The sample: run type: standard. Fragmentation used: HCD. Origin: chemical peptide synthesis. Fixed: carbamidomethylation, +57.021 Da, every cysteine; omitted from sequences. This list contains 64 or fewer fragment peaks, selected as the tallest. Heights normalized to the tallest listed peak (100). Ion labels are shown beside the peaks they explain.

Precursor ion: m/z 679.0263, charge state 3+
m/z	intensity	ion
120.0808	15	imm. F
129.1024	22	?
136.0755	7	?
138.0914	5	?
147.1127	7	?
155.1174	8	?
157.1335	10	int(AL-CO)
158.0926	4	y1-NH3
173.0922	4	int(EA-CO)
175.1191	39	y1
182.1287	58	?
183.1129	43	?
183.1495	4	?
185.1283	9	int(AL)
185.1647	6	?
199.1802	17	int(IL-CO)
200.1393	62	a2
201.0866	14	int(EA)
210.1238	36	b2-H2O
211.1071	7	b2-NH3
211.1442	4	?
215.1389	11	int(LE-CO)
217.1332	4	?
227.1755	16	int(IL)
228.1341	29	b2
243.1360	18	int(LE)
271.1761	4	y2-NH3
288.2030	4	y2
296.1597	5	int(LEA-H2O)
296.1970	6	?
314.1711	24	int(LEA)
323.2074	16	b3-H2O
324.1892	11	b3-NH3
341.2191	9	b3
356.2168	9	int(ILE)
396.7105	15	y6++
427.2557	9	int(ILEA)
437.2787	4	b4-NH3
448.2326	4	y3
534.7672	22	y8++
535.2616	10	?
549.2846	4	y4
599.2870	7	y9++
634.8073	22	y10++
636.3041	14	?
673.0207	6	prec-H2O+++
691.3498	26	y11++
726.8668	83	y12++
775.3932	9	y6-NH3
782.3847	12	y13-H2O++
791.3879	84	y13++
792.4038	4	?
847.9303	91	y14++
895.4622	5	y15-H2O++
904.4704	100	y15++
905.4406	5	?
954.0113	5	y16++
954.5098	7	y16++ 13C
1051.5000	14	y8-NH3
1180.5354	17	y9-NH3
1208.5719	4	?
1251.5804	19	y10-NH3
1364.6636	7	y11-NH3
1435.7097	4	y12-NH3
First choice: QVILEALAEFERSTCIR (0.99)
PTMs: only the fixed ones; Share of listed intensity explained: 82%; Backbone bonds with an ion: 14 of 16; Residues the ladder does not order: F10-E11, R12-S13